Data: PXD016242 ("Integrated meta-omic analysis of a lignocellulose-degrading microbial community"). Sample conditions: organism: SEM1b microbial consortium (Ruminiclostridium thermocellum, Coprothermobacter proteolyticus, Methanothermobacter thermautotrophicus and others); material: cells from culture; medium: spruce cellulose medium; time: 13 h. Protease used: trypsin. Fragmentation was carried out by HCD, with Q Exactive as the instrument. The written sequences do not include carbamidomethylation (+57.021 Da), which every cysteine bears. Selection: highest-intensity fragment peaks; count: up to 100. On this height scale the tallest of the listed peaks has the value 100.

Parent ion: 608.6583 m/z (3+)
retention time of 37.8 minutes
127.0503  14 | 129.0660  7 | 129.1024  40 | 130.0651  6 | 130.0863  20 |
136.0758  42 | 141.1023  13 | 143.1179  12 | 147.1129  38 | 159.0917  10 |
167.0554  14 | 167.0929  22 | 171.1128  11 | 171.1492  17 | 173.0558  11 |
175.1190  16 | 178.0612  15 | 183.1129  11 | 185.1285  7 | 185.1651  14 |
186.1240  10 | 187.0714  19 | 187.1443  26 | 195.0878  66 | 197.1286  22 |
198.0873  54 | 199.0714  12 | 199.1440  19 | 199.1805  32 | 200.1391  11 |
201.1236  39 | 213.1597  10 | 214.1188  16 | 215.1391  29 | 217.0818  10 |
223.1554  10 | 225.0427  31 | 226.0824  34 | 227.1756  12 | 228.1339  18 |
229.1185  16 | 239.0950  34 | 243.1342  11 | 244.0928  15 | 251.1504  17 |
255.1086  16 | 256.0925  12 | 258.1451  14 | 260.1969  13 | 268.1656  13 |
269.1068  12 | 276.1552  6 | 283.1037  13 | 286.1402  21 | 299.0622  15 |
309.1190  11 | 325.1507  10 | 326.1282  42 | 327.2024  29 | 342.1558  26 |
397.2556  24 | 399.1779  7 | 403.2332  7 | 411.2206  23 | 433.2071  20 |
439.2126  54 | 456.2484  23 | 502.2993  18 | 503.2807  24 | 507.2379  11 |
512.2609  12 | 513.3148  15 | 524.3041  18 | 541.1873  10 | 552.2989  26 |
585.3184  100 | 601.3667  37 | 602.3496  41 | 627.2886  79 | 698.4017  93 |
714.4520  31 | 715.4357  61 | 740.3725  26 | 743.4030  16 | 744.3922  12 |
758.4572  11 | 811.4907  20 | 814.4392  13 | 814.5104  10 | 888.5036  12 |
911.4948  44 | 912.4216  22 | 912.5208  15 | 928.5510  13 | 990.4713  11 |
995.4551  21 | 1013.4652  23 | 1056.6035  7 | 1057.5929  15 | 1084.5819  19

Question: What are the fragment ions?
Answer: y1 +K = 147.1129; y2 +I = 260.1969; y3 +H = 397.2556; y5 +GM = 585.3184; y6 +I = 698.4017; y7 +L = 811.4907; y10 +GDT = 1084.5819; b2 +GH = 195.0878; b3 +F = 342.1558; b4 +G = 399.1779; b5 +L = 512.2609; b6 +D = 627.2886; b7 +I = 740.3725; b9 +GD = 912.4216; b10 +T = 1013.4652; b10++ = 507.2379; y1-H2O = 129.1024; y1-NH3 = 130.0863; b10-H2O = 995.4551; a2 = 167.0929; int GLD = 286.1402; int GMH = 326.1282; int FGLD = 433.2071; int IGMH = 439.2126

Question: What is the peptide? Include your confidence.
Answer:
* GHFGLDIGDTLIGMHIK (confidence 90%)

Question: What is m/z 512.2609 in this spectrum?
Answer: The ion at m/z 512.2609 is b5, corresponding to the first 5 residues (GHFGL), charge 1+.

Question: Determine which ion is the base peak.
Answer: At m/z 585.3184 the ion is y5, which denotes the last 5 residues (GMHIK), charge 1+.

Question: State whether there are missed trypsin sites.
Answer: No site was missed.

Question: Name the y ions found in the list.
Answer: y1, y2, y3, y5, y6, y7 and y10.